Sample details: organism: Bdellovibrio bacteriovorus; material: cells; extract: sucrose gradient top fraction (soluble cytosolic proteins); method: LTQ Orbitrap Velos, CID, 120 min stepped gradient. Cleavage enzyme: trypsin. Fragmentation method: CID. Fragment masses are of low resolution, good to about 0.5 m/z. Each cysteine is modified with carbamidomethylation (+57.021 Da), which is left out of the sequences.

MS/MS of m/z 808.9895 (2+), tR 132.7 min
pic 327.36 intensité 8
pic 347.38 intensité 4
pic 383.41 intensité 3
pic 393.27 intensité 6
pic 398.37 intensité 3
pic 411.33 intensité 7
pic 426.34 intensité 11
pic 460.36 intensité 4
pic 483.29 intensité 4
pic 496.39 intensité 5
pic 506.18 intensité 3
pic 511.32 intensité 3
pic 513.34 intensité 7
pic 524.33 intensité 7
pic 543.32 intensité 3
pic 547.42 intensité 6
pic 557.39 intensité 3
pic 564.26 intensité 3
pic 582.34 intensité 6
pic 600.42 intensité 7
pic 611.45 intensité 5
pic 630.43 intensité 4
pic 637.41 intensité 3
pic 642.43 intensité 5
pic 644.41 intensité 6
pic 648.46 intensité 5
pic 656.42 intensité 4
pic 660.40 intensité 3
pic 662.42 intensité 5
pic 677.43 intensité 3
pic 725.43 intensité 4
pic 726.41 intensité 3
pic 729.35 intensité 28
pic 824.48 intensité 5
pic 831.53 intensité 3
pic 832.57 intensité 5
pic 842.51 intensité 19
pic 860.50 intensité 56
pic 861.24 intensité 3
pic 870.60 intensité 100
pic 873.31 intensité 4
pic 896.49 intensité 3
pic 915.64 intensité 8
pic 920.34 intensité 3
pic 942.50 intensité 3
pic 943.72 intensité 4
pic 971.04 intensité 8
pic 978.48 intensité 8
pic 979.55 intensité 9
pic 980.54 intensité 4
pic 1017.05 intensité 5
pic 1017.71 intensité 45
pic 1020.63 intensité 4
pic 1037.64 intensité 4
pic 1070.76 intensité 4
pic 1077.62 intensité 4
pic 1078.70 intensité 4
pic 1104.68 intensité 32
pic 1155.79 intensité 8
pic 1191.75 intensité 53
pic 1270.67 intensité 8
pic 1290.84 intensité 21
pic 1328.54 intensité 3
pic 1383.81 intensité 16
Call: GAVVVSSFLPLSLISK
Match probability: 99%
Mass error: +5.9 ppm
From protein: histidine kinase (B9G79_04175, A0A1Z3N5S2)
Protein's organism: Bdellovibrio bacteriovorus
Observed mass: 1615.964 Da
Order taken from the database: G1-V4, S15-K16
Interpreted peaks:
  347.38 y3
  460.36 y4
  547.42 y5
  660.40 y6
  870.60 y8
  1017.71 y9
  1104.68 y10
  1191.75 y11
  1290.84 y12
  327.36 b4
  426.34 b5
  513.34 b6
  600.42 b7
  860.50 b9
  1070.76 b11
  1270.67 b13
  1383.81 b14
  642.43 y6-H2O
  582.34 b7-H2O
  729.35 b8-H2O
  842.51 b9-H2O
  398.37 a5
  832.57 a9